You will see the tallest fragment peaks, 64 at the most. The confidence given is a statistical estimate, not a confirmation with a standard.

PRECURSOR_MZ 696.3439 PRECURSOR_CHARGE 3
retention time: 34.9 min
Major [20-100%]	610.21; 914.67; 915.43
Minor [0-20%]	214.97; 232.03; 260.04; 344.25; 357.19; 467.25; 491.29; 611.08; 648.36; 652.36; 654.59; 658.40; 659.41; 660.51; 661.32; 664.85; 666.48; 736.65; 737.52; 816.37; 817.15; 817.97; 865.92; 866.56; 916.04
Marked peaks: 232.03 [a2], 260.04 [b2], 491.29 [y12+++], 610.21 [y9++ or y15+++], 658.40 [y10++], 736.65 [y12++], 816.37 [y13++], 914.67 [y15++]
Match: C(cam)VPVC(cam)GVPREPFEEKQR (highly likely)
Mods: carbamidomethylation on C1 and carbamidomethylation on C5 | Calculated monoisotopic mass: 2086.0088 Da | Mass error: +0.5 ppm | Backbone bonds with an ion: 4 of 16 | From protein: Complement C1s subcomponent (C1S, P09871) | Protein's organism: Homo sapiens | Measured neutral mass: 2086.010 Da

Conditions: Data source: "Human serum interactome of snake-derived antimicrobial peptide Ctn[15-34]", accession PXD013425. The origin of the sample is Homo sapiens. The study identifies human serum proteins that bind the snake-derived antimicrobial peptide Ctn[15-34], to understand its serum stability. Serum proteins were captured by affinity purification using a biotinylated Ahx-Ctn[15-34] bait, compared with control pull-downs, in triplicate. Cleaved with trypsin. MS/MS on LTQ Orbitrap Velos, fragmentation by CID. Fragment m/z values are accurate only to about 0.5.